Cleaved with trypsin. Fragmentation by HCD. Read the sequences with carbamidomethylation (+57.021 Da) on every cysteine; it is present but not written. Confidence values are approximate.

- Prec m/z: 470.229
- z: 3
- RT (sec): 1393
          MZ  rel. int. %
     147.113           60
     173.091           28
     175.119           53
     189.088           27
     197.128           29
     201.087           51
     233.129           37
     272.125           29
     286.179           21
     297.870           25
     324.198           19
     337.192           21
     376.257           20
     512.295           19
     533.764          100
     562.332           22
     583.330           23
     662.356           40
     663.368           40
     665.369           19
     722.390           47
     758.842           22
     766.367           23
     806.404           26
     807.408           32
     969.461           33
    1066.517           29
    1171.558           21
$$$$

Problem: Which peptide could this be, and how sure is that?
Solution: AAEAPYDEWTKK [0.98]

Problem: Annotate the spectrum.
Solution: 533.764 -> y8++, 147.113 -> y1, 969.461 -> y7, 272.125 -> b3, 1066.517 -> y8, 806.404 -> y6, 562.332 -> y4, 337.192 -> y5-H2O++, 376.257 -> y3

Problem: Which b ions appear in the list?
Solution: b3.

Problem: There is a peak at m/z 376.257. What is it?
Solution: At m/z 376.257: y3, corresponding to the last 3 residues (TKK), charge 1+.

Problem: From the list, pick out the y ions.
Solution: y1, y3, y4, y6, y7 and y8.

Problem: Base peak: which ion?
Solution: m/z 533.764 is due to y8++, that is, the last 8 residues (PYDEWTKK), charge 2+.